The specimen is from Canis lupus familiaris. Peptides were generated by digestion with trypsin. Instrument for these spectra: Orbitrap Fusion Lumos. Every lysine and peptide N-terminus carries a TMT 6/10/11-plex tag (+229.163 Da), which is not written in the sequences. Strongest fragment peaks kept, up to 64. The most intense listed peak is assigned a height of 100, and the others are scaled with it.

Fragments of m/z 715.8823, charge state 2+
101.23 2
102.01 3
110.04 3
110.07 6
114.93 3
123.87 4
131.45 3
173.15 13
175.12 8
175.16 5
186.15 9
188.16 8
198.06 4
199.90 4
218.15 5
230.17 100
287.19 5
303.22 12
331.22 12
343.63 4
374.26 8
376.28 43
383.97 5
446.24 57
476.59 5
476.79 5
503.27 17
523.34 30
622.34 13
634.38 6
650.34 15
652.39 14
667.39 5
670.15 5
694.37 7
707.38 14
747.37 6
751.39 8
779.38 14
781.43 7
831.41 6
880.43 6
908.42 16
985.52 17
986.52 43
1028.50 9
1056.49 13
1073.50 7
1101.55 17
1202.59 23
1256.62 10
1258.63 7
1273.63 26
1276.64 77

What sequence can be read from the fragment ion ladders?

Precursor m/z 715.8823, charge 2+, neutral mass 1429.750 Da.

Beginning at water plus a proton (19.018), read the y ions from the C-terminus:
y1 376.28: +357.26 = K(+229.16)
y2 523.34: +147.06 = F
y3 652.39: +129.05 = E
y4 781.43: +129.04 = E
y6 985.52: +204.09 = tentatively F + G, order unknown
Between the last y ion and the whole peptide (MH+): 445.24 = tentatively C + L/I, or D + T, or E + S, after taking off the terminal +229.16, order unknown

Starting from a proton (1.007), the b series reads from the N-terminus:
b1 331.22: +330.21 = T with the terminal +229.16
b2 446.24: +115.02 = D
b3 503.27: +57.03 = G
b4 650.34: +147.07 = F
b5 779.38: +129.04 = E
b6 908.42: +129.04 = E
Delta mass, final b ion to full peptide (MH+ minus water): 504.33 = tentatively F + K(+229.16), order unknown

matched_peptide = TDGFEEFK; calculated_mass = 1429.749 Da.

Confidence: 0.99
Marked peaks: whole tag (230.17), b2 (446.24), y1 (376.28), y2 (523.34), y6 (985.52), b3 (503.27), b6 (908.42), b4 (650.34), b5 (779.38), y3 (652.39), a4 (622.34), b1 (331.22), a1 (303.22), a5 (751.39), y4 (781.43), y3-H2O (634.38)